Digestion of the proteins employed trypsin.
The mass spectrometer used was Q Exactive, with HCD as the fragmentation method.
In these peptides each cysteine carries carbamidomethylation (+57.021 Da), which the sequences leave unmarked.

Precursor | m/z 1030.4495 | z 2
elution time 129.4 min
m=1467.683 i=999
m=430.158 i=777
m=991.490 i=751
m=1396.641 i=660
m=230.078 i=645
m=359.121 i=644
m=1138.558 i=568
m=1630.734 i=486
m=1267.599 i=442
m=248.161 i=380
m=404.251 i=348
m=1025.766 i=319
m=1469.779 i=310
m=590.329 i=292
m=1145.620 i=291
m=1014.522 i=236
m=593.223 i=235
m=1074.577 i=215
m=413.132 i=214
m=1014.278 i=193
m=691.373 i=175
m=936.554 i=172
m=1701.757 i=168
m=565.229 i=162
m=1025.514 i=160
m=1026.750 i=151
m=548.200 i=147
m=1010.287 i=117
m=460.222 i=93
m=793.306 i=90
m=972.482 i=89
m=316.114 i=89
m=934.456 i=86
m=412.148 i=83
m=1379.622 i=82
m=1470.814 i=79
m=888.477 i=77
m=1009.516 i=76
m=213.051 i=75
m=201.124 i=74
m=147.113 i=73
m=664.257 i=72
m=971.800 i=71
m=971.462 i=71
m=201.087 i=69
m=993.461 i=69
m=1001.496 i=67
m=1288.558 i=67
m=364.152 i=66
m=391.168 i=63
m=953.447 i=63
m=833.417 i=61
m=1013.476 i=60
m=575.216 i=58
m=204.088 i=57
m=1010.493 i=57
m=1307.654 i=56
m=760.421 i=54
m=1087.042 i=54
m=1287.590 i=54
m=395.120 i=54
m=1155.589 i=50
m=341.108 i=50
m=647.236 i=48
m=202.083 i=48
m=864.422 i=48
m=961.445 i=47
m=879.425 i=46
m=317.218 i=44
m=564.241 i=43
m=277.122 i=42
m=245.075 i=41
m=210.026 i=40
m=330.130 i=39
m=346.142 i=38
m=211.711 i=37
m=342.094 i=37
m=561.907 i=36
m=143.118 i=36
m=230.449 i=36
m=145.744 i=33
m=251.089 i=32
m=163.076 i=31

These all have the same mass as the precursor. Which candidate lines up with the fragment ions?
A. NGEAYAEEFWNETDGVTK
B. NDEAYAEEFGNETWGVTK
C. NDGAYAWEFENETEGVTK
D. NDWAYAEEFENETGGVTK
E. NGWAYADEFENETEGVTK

The answer is B. Matches among the b and y ions: 3 for A, 19 for B, 4 for C, 6 for D and 3 for E.

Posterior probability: 0.99
Fragment annotation: 147.11 -> y1 | 201.09 -> int EA | 201.12 -> int VT | 202.08 -> a2 | 213.05 -> b2-NH3 | 230.08 -> b2 | 245.08 -> int DE | 248.16 -> y2 | 316.11 -> int DEA | 330.13 -> int AEE | 341.11 -> b3-H2O | 342.09 -> b3-NH3 | 346.14 -> int EAY-H2O | 359.12 -> b3 | 364.15 -> int EAY | 404.25 -> y4 | 412.15 -> b4-H2O | 413.13 -> b4-NH3 | 430.16 -> b4 | 565.23 -> a5 | 575.22 -> b5-H2O | 590.33 -> y5 | 593.22 -> b5 | 647.24 -> b6-NH3 | 664.26 -> b6 | 691.37 -> y6 | 793.31 -> b7 | 934.46 -> y8 | 991.49 -> y9 | 1138.56 -> y10 | 1267.60 -> y11 | 1379.62 -> y12-NH3 | 1396.64 -> y12 | 1467.68 -> y13 | 1630.73 -> y14 | 1701.76 -> y15